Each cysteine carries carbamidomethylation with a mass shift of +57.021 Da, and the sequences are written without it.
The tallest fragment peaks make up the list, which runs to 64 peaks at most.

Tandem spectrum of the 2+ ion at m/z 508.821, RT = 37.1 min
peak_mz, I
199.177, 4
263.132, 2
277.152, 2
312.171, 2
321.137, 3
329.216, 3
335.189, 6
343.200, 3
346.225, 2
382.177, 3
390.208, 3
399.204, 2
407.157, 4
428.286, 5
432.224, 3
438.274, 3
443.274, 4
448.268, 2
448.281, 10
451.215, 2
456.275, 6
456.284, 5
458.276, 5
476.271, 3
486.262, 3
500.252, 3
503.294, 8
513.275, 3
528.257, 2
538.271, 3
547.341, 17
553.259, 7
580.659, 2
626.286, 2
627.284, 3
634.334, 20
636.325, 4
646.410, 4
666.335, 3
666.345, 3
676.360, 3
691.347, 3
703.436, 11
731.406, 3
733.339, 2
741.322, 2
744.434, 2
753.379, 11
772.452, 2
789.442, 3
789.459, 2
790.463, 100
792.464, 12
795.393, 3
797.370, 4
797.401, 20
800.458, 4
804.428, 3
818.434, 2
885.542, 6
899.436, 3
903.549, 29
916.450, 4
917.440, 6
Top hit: ILSGVVISTK
Conf.: near certain
Alternatives: n/a
Mods: none
Chemical formula: C46H85N11O14
Calculated mass: 1015.6277 Da
Share of listed intensity explained: 47%
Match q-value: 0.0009
Protein match: Small ribosomal subunit protein uS17 (rps17, A0ABY6HUU1)
Protein positions: 37-46
Observed mass: 1015.627 Da
Residues whose order the peaks leave open: S8-K10
Assigned peaks: y3 (335.189), y4 (448.281), y5 (547.341), y6 (646.410), y7 (703.436), y8 (790.463), y9 (903.549), y8-H2O (772.452), y9-H2O (885.542), y9-H2O^2 (443.274), a2 (199.177)

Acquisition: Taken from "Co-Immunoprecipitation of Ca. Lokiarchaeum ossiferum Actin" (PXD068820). organism=Candidatus Lokiarchaeum ossiferum. Proteins were proteolysed with trypsin. Source instrument: timsTOF HT.